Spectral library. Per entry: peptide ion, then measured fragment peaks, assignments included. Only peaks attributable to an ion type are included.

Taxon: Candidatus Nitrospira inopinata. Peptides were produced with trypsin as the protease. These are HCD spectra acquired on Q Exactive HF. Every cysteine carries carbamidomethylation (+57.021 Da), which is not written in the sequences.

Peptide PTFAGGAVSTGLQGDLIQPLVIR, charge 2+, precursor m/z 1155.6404
#1 1965.13 <10.3> [y(20)]
#2 1894.09 <30.8> [y(19)]
#3 1837.07 <15.8> [y(18)]
#4 1780.04 <13.0> [y(17)]
#5 1709.00 <29.8> [y(16)]
#6 1609.93 <100.0> [y(15)]
#7 1522.90 <31.2> [y(14)]
#8 1421.85 <40.8> [y(13)]
#9 1364.83 <12.7> [y(12)]
#10 1251.75 <32.9> [y(11)]
#11 1123.69 <35.7> [y(10)]
#12 951.64 <27.1> [y(8)]
#13 838.56 <8.9> [y(7)]
#14 788.40 <7.0> [b(9)]
#15 725.47 <27.2> [y(6)]
#16 701.36 <20.2> [b(8)]
#17 683.35 <8.7> [b(8)-18]
#18 602.29 <25.9> [b(7)]
#19 597.41 <56.0> [y(5)]
#20 584.28 <15.4> [b(7)-18]
#21 574.30 <14.7> [a(7)]
#22 417.21 <13.0> [b(4)]
#23 387.27 <6.8> [y(3)]
#24 346.18 <13.7> [b(3)]
#25 328.17 <18.9> [b(3)-18]
#26 288.20 <16.5> [y(2)]
#27 226.12 <28.1> [internal QP]
#28 213.16 <7.5> [internal LV]
#29 199.11 <11.8> [b(2)]
#30 181.10 <12.6> [b(2)-18]
#31 175.12 <31.1> [y(1)]
Probability correct: 0.90